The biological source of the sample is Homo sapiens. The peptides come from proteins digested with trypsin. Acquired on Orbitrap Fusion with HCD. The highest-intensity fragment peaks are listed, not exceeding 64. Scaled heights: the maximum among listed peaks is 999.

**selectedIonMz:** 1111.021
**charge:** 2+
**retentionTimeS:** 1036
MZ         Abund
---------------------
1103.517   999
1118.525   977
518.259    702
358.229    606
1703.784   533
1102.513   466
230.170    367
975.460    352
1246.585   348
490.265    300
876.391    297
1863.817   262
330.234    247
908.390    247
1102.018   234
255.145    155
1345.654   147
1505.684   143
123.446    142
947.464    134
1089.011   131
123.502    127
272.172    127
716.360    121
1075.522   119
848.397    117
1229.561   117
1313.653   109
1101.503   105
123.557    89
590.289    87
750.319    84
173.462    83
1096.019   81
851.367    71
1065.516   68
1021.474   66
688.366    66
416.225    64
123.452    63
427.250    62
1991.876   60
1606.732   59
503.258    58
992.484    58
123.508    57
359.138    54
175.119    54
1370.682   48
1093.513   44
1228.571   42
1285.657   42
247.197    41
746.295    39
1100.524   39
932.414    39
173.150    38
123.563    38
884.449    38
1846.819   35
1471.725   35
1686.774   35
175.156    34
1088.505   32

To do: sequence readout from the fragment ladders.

The precursor, m/z 1111.021 with charge state 2+, has neutral mass 2220.027 Da.

y ladder (C-terminus first), start = water + proton (19.018):
y1 175.119: +156.101 = R
y2 272.172: +97.053 = P
y4 416.225: +144.053 = possibly G + S
y5 503.258: +87.033 = S
y6 590.289: +87.031 = S
y7 750.319: +160.030 = C(+57.02)
y8 851.367: +101.048 = T
y9 908.390: +57.023 = G
y10 1021.474: +113.084 = L/I
y11 1118.525: +97.051 = P
y12 1246.585: +128.060 = Q
y13 1345.654: +99.069 = V
y14 1505.684: +160.030 = C(+57.02)
y15 1606.732: +101.048 = T
y16 1703.784: +97.052 = P
y17 1863.817: +160.033 = C(+57.02)
From the last y ion up to MH+: 357.22 = Q with the terminal +229.16

We read the b series from the N-terminus, starting from a proton (1.007):
b1 358.229: +357.222 = Q with the terminal +229.16
b2 518.259: +160.030 = C(+57.02)
b4 716.360: +198.101 = possibly P + T
b5 876.391: +160.031 = C(+57.02)
b6 975.460: +99.069 = V
b7 1103.517: +128.057 = Q
b9 1313.653: +210.136 = possibly L/I + P
b10 1370.682: +57.029 = G
b11 1471.725: +101.043 = T

Together the steps give [TMT6plex]-QC[Carbamidomethyl]PTC[Carbamidomethyl]VQPLGTC[Carbamidomethyl]SS<144.053>PR, with each open stretch written as its mass. L = Leu or Ile.

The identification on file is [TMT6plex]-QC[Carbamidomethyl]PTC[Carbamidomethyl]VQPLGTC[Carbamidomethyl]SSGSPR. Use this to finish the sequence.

144.053 Da is GS, whose residues add up to 144.053.
Its calculated mass is 2220.029 Da, and the precursor gives 2220.027.

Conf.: very strong, 99%
Explained peaks:
y1 175.12
cleaved tag 230.17
y2-NH3 255.15
y2 272.17
a1 330.23
b1 358.23
C[Carbamidomethyl]PT internal 359.14
y4 416.23
a2 490.27
y5 503.26
b2 518.26
y6 590.29
a4 688.37
b4 716.36
y7 750.32
a5 848.40
y8 851.37
b5 876.39
y9 908.39
y17^2+ 932.41
a6 947.46
b6 975.46
y10 1021.47
a7 1075.52
y11-H2O 1100.52
y11-NH3 1101.50
precursor-H2O^2+ 1102.02
precursor-NH3^2+ 1102.51
b7 1103.52
y11 1118.53
y12-H2O 1228.57
y12-NH3 1229.56
y12 1246.59
a9 1285.66
b9 1313.65
y13 1345.65
b10 1370.68
b11 1471.73
y14 1505.68
y15 1606.73
y16 1703.78
y17 1863.82